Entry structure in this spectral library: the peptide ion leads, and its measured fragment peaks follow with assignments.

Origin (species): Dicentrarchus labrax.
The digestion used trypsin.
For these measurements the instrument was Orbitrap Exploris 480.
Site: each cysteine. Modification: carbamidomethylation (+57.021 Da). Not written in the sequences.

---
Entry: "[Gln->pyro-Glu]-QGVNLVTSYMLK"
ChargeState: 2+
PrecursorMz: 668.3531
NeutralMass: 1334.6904
m_z: [120.081,129.102,130.086,136.076,147.113,159.092,173.128,175.119,199.180,200.139,201.123,214.118,228.135,237.123,240.134,260.197,268.129,282.181,334.139,337.152,341.018,352.151,354.177,359.029,361.025,382.173,391.238,450.237,467.261,483.189,495.256,549.303,554.305,641.333,742.381,749.717,803.742,804.067,841.451,954.536]
height: [355,408,172,490,324,80,334,113,94,135,185,165,90,164,241,276,192,86,88,252,71,138,207,273,94,755,168,143,82,98,999,203,113,188,950,67,130,124,767,179]
ion: [null,"y1-H2O","y1-NH3","imm Y","y1",null,"internal VT-CO",null,null,"internal NL-CO","internal VT","internal VN","internal NL",null,"a3","y2","b3",null,"internal TSY-H2O",null,null,"internal TSY","a4",null,null,"b4","y3",null,"a5","internal TSYM","b5",null,"y4","y5","y6",null,null,null,"y7","y8"]
Conf.: very high, 99%